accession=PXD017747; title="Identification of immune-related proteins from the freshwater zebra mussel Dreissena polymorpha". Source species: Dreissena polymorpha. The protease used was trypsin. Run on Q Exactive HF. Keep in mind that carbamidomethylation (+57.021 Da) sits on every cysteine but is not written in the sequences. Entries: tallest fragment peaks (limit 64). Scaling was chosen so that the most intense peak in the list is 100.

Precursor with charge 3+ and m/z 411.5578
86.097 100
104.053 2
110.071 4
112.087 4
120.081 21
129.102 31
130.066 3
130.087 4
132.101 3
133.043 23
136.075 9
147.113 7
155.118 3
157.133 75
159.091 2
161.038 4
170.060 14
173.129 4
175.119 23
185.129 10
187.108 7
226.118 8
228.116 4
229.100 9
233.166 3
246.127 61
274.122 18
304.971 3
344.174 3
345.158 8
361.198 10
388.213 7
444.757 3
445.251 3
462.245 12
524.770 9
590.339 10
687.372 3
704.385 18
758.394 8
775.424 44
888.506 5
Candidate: AICLANKTWR
P(correct): 0.99
Molecular formula: C54H89N17O14S
Calculated mass: 1231.6496 Da
Precursor mass error: +1.6 ppm
Cleavages seen: 8 of 9
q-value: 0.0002
Stretches of unproven order: A1-I2
Identified fragments:
86.10	immonium L/I
157.13	a2
246.13	internal-IC-CO
775.42	y6
133.04	immonium C(cam)
175.12	y1
704.39	y5
274.12	internal-IC
462.25	y3
590.34	y4
361.20	y2
185.13	b2
524.77	y8++
758.39	y6-NH3
345.16	b3
388.21	y6++
888.51	y7
112.09	immonium R-NH3
344.17	y2-NH3
444.76	y7++
159.09	immonium W